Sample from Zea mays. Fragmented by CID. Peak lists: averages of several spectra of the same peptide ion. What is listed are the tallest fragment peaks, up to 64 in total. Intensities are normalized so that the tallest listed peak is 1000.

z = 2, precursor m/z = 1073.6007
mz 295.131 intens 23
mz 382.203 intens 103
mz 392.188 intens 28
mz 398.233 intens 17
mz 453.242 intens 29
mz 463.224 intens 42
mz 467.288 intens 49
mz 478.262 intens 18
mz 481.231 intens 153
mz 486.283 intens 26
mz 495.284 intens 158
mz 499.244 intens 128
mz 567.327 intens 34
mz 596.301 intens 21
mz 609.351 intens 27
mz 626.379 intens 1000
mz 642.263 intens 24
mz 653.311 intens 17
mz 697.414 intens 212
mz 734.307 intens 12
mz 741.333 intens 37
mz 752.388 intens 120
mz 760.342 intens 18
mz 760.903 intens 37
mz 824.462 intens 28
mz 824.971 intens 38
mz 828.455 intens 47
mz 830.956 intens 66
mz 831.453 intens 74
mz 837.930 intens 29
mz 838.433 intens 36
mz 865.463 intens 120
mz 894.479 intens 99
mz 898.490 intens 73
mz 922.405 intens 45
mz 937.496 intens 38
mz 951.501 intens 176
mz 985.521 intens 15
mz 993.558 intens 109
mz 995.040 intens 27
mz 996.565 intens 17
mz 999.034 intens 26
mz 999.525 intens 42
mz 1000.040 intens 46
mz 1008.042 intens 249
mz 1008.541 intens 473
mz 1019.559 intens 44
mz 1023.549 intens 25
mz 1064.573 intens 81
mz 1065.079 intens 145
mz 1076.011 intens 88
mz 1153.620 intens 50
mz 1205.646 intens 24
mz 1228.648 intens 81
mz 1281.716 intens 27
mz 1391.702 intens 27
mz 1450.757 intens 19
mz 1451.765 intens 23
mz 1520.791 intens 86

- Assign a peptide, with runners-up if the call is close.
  {"GPSVASPGVLKPDIMAPGLNIL": "99%"}

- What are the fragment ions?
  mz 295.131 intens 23 unknown
mz 382.203 intens 103 internal PGLN
mz 392.188 intens 28 unknown
mz 398.233 intens 17 internal GLNI
mz 453.242 intens 29 unknown
mz 463.224 intens 42 unknown
mz 467.288 intens 49 unknown
mz 478.262 intens 18 unknown
mz 481.231 intens 153 b6-H2O
mz 486.283 intens 26 unknown
mz 495.284 intens 158 internal PGLNI
mz 499.244 intens 128 b6
mz 567.327 intens 34 unknown
mz 596.301 intens 21 b7
mz 609.351 intens 27 y6-NH3
mz 626.379 intens 1000 y6
mz 642.263 intens 24 unknown
mz 653.311 intens 17 b8
mz 697.414 intens 212 y7
mz 734.307 intens 12 unknown
mz 741.333 intens 37 unknown
mz 752.388 intens 120 b9
mz 760.342 intens 18 unknown
mz 760.903 intens 37 b16²⁺
mz 824.462 intens 28 y16²⁺
mz 824.971 intens 38 y16²⁺ iso1
mz 828.455 intens 47 y8
mz 830.956 intens 66 unknown
mz 831.453 intens 74 unknown
mz 837.930 intens 29 b18²⁺
mz 838.433 intens 36 b18²⁺ iso1
mz 865.463 intens 120 b10
mz 894.479 intens 99 b19²⁺
mz 898.490 intens 73 unknown
mz 922.405 intens 45 unknown
mz 937.496 intens 38 unknown
mz 951.501 intens 176 b20²⁺
mz 985.521 intens 15 unknown
mz 993.558 intens 109 b11
mz 995.040 intens 27 unknown
mz 996.565 intens 17 y20²⁺
mz 999.034 intens 26 b21-H2O²⁺
mz 999.525 intens 42 b21-NH3²⁺
mz 1000.040 intens 46 b21-NH3²⁺ iso1
mz 1008.042 intens 249 b21²⁺
mz 1008.541 intens 473 b21²⁺ iso1
mz 1019.559 intens 44 unknown
mz 1023.549 intens 25 unknown
mz 1064.573 intens 81 p-H2O²⁺
mz 1065.079 intens 145 p-NH3²⁺
mz 1076.011 intens 88 unknown
mz 1153.620 intens 50 y11
mz 1205.646 intens 24 b13
mz 1228.648 intens 81 unknown
mz 1281.716 intens 27 y12
mz 1391.702 intens 27 unknown
mz 1450.757 intens 19 unknown
mz 1451.765 intens 23 unknown
mz 1520.791 intens 86 b16

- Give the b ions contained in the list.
  b6, b7, b8, b9, b10, b11, b13, b16, b18, b19, b20 and b21.

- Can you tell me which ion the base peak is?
  m/z 626.379, ion y6, the last 6 residues (PGLNIL), charge 1+.